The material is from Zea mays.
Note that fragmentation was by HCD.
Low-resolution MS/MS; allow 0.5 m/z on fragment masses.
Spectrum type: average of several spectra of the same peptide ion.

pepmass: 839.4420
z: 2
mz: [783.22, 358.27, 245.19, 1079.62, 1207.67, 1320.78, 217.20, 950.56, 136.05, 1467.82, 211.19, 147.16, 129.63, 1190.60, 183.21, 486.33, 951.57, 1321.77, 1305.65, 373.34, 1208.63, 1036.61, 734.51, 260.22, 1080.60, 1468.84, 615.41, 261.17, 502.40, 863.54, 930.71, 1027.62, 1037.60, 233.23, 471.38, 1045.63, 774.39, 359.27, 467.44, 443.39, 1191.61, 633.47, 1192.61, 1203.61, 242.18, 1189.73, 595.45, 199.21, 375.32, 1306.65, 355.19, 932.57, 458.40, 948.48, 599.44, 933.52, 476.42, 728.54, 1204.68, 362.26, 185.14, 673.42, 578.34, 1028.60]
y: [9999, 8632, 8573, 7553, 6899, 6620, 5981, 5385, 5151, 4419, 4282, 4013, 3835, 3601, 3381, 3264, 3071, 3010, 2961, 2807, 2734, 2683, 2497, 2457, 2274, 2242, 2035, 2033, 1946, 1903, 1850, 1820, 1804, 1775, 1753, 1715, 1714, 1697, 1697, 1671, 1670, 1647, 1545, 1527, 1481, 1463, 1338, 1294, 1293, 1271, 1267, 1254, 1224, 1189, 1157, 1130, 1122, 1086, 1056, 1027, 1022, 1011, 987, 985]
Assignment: IPFLQESETMELLK, probability 99%
Mods: none
Molecular formula: C76H124N16O24S
Calculated mass: 1676.8695 Da
Order not fixed by the main ion series: none
Annotation: y1 +K at 147.16 | y2 +L at 260.22 | y3 +L at 373.34 | y4 +E at 502.40 | y5 +M at 633.47 | y6 +T at 734.51 | y7 +E at 863.54 | y8 +S at 950.56 | y9 +E at 1079.62 | y10 +Q at 1207.67 | y11 +L at 1320.78 | y12 +F at 1467.82 | y13^2 +P at 783.22 | b2 +IP at 211.19 | b3 +F at 358.27 | b4 +L at 471.38 | b5 +Q at 599.44 | b6 +E at 728.54 | b9 +SET at 1045.63 | b11 +ME at 1305.65 | y2-18 at 242.18 | y5-18 at 615.41 | y8-18 at 932.57 | y10-18 at 1189.73 | y10-17 at 1190.60 | b9-18 at 1027.62 | a2 at 183.21 | a4 at 443.39 | b3 isotope at 359.27 | y8 isotope at 951.57 | y9 isotope at 1080.60 | y10-17 isotope at 1191.61 | y10 isotope at 1208.63 | b11 isotope at 1306.65 | y11 isotope at 1321.77 | y12 isotope at 1468.84